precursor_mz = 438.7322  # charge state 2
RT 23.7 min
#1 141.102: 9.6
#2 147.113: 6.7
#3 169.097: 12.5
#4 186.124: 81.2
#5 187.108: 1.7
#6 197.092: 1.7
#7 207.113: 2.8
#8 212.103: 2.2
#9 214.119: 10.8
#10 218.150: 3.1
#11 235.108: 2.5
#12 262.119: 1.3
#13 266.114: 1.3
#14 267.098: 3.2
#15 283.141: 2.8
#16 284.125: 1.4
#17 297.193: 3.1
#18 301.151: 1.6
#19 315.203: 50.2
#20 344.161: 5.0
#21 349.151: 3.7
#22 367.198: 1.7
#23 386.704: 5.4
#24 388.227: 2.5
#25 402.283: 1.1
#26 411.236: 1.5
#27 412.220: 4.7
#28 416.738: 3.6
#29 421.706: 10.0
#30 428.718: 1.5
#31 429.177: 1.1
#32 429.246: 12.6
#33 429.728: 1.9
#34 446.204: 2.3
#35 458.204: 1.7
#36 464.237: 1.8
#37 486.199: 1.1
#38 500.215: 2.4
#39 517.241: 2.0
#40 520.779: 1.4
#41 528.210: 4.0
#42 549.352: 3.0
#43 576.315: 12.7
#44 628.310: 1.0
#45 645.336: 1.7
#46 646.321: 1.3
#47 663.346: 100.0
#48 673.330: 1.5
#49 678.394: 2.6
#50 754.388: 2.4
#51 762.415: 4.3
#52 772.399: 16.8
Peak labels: 147.113 (y_1); 218.150 (y_2); 315.203 (y_3); 429.246 (y_4); 576.315 (y_5); 663.346 (y_6); 762.415 (y_7); 214.119 (b_2); 301.151 (b_3); 297.193 (y_3-H2O); 411.236 (y_4-H2O); 412.220 (y_4-NH3); 645.336 (y_6-H2O); 646.321 (y_6-NH3); 197.092 (b_2-NH3); 283.141 (b_3-H2O); 284.125 (b_3-NH3); 186.124 (a_2); 429.728 (p-H2O(2+)); 141.102 (internal PA-CO); 169.097 (internal PA); 187.108 (internal VS); 207.113 (internal SF-CO); 212.103 (internal NP); 235.108 (internal SF); 262.119 (internal FN); 349.151 (internal SFN); 446.204 (internal SFNP)
Likeliest peptide: NVSFNPAK (prob. 99%)
Theoretical neutral mass: 875.4501 Da | Precursor mass error: -0.3 ppm | Matched intensity: 81% | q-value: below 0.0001 | Protein: Mediator of RNA polymerase II transcription subunit 12 (MED12, Q93074) | Species: Homo sapiens | Observed mass: 875.450 Da | Order taken from the database: none

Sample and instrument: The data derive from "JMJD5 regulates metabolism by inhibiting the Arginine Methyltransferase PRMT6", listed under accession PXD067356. Species in the dataset: Homo sapiens and Mus musculus. Conditions of this sample: genotype: JMJD5 wild type. Digestion: trypsin. Precursors were fragmented using HCD; instrument: Orbitrap Fusion Lumos.